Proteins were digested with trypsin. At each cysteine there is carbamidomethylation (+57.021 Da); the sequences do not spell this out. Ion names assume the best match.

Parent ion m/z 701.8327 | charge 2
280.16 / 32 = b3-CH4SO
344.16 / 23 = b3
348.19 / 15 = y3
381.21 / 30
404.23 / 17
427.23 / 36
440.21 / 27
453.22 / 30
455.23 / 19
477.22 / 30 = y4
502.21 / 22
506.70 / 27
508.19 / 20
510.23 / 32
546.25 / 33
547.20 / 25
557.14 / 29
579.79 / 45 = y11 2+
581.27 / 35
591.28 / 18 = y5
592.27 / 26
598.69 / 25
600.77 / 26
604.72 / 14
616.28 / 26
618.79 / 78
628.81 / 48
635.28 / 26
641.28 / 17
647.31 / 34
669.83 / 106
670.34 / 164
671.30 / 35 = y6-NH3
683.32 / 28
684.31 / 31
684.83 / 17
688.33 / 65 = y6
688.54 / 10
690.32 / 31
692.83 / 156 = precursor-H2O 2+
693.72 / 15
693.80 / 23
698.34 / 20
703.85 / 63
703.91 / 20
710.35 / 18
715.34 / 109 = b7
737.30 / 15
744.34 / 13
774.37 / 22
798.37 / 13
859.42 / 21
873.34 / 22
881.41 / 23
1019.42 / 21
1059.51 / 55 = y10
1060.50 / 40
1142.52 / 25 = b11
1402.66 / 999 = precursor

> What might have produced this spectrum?
M(+15.99)PVSNGIPNESNK 0.99

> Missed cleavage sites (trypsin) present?
It has none.

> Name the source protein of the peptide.
Regulator of V-ATPase in vacuolar membrane protein 2 (RAV2, Q03956), residues 61 to 73.

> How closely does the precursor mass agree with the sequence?
The deviation from the calculated m/z of 701.8352 is -3.5 ppm.